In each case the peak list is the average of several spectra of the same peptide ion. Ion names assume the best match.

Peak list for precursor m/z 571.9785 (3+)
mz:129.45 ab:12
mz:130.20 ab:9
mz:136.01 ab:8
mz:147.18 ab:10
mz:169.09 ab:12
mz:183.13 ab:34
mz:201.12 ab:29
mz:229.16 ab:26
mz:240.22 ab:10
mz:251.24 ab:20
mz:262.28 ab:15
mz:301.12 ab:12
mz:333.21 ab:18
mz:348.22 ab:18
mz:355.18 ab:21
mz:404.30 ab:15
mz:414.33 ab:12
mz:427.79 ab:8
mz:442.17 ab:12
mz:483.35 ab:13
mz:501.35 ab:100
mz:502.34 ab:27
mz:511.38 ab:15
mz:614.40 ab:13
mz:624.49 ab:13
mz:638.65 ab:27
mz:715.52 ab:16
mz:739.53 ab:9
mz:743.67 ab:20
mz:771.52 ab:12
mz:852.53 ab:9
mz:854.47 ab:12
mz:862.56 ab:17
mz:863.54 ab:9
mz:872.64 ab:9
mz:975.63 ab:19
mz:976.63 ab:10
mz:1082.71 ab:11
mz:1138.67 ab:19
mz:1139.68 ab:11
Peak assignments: 147.18 (y1), 262.28 (y2), 333.21 (y3), 404.30 (y4), 501.35 (y5), 251.24 (y5++), 614.40 (y6), 715.52 (y7), 862.56 (y8), 975.63 (y9), 1138.67 (y10), 638.65 (y11++), 743.67 (y13++), 229.16 (b2), 739.53 (b6), 852.53 (b7), 130.20 (y1-NH3), 483.35 (y5-H2O), 201.12 (a2), 136.01 (imm(Y)), 502.34 (y5 isotope), 863.54 (y8 isotope), 976.63 (y9 isotope), 1139.68 (y10 isotope)
Top candidate: LDPLHYLFTLPAADK
Confidence: 0.99
Could also be: none found
Modifications: none
Molecular formula: C82H124N18O22
Monoisotopic mass: 1712.9138 Da
Residues the ladder does not order: L1-D2, P3-L4

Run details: Source species: Zea mays. Dissociation method: HCD. Fragments were measured at unit resolution, so match them within 0.5 m/z.